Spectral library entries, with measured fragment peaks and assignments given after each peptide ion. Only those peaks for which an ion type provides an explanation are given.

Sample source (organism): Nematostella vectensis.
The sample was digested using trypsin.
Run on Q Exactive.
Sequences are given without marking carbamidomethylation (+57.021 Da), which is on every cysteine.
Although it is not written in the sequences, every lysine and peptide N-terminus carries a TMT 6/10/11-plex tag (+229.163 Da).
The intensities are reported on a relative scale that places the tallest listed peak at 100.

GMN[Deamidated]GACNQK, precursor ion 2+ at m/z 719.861
230.1693  100 <tag ion>
287.1900  19 <b1>
376.2745  23 <y1>
390.2360  14 <a2>
418.2307  15 <b2>
504.3317  7 <y2>
533.2574  94 <b3>
618.3724  6 <y3>
906.4634  35 <y6>
1021.4806  6 <y7>
Est. probability: 0.99

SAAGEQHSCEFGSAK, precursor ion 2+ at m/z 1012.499
110.0714  9 <imm H>
230.1697  100 <tag ion>
317.2012  18 <b1>
360.2439  11 <a2>
376.2749  37 <y1>
388.2385  26 <b2>
447.3120  18 <y2>
459.2759  24 <b3>
516.2973  14 <b4>
534.3442  9 <y3>
591.3657  25 <y4>
617.3437  11 <a5>
645.3395  37 <b5>
738.4324  23 <y5>
773.3970  29 <b6>
867.4731  9 <y6>
882.4611  8 <a7>
910.4556  22 <b7>
1027.5078  13 <y7>
1114.5375  25 <y8>
1251.5973  15 <y9>
Est. probability: 0.99

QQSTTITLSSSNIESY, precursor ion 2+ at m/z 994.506
136.0752  29 <imm Y>
182.0807  34 <y1>
200.1388  11 <internal-NI-CO>
202.0816  21 <internal-SN>
215.1387  17 <internal-TI>
228.1337  13 <internal-NI>
230.1692  32 <tag ion>
269.1124  17 <y2>
358.2277  11 <b1>
376.1453  14 <internal-SSSN>
444.2073  11 <internal-SNIE>
573.3177  16 <b3>
674.3669  25 <b4>
757.3998  19 <b5-H2O>
775.4109  69 <b5>
860.4989  19 <a6>
870.4871  22 <b6-H2O>
888.4965  81 <b6>
971.5306  100 <b7-H2O>
989.5424  67 <b7>
1084.6194  22 <b8-H2O>
1102.6287  22 <b8>
1189.6637  26 <b9>
Est. probability: 0.99

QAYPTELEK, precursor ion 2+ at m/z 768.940
136.0751  5 <imm Y>
230.1692  100 <tag ion>
328.1491  5 <internal-PTE>
330.2322  27 <a1>
358.2272  71 <b1>
376.2742  45 <y1>
401.2695  19 <a2>
429.2642  86 <b2>
505.3160  21 <y2>
564.3320  32 <a3>
592.3267  70 <b3>
618.3997  24 <y3>
747.4417  10 <y4>
790.4260  8 <b5>
848.4872  9 <y5>
891.4747  5 <a6>
919.4681  14 <b6>
927.5309  6 <y6-H2O>
945.5414  94 <y6>
1032.5516  8 <b7>
1108.6042  25 <y7>
1161.5948  11 <b8>
1179.6411  26 <y8>
Est. probability: 0.99

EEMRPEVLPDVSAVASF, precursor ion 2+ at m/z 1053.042
120.0805  5 <imm F>
159.0757  8 <internal-SA>
166.0855  12 <y1>
171.1121  7 <internal-AV>
213.0860  6 <internal-PD>
230.1692  11 <tag ion>
253.1172  14 <y2>
258.1439  5 <internal-VSA>
312.1540  4 <internal-PDV>
359.2111  4 <b1>
488.2533  7 <b2>
775.3920  5 <b4>
961.4927  3 <b16-H2O++>
1001.4918  5 <b6>
1083.5289  5 <b7-NH3>
1100.5562  8 <b7>
1185.6471  7 <a8>
1196.6118  5 <b8-NH3>
1213.6398  22 <b8>
1425.7183  100 <b10>
1524.7876  21 <b11>
1593.8064  24 <b12-H2O>
1611.8173  64 <b12>
1654.8588  27 <a13>
1664.8451  30 <b13-H2O>
1682.8541  78 <b13>
1753.9283  14 <a14>
1781.9215  41 <b14>
1852.9589  17 <b15>
1939.9921  4 <b16>
Est. probability: 0.99